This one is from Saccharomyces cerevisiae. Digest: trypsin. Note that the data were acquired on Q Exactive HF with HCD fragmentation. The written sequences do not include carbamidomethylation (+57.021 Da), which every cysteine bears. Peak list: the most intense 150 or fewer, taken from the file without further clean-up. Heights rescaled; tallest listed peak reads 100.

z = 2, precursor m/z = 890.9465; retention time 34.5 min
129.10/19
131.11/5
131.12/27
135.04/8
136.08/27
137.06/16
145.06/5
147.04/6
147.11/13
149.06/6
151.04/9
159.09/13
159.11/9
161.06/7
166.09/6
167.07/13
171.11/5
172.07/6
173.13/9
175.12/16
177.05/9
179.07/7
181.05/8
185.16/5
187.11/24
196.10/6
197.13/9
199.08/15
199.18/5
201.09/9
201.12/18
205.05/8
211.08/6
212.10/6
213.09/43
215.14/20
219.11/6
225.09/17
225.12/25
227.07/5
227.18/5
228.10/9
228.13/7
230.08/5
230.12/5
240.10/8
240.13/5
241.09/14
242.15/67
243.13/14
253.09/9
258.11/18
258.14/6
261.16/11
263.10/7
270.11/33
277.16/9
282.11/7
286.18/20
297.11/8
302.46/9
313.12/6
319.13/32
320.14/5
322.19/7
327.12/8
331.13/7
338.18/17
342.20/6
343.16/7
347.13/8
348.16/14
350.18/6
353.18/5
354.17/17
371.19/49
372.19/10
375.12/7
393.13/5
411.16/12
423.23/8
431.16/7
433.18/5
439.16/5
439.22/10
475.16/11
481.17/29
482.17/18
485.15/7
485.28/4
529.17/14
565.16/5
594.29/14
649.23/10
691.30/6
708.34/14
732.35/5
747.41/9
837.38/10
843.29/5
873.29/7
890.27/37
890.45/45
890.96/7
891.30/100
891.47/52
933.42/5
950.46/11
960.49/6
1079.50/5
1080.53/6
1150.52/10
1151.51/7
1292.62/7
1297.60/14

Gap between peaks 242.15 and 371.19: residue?
The match is glutamate (E): gap 129.04, residue mass 129.04.

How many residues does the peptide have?
It contains 15 residues.

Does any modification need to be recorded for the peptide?
None.

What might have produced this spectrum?
LQEIFAEIENGNFEK
Reliability: 0.99

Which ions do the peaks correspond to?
{"147.11": "y1", "423.23": "y3", "594.29": "y5", "708.34": "y6", "837.38": "y7", "950.46": "y8", "1079.50": "y9", "1150.52": "y10", "1297.60": "y11", "242.15": "b2", "371.19": "b3", "129.10": "y1-H2O", "258.14": "y2-H2O", "691.30": "y6-NH3", "933.42": "y8-NH3", "225.12": "b2-NH3", "353.18": "b3-H2O", "354.17": "b3-NH3", "348.16": "FAE internal", "433.18": "NGNF internal", "372.19": "b3 isotope"}

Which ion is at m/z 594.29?
m/z 594.29 corresponds to y5, i.e. the last 5 residues (GNFEK), charge 1+.

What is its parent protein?
Uncharacterized protein YOL098C (YOL098C, Q12496), residues 723 to 737.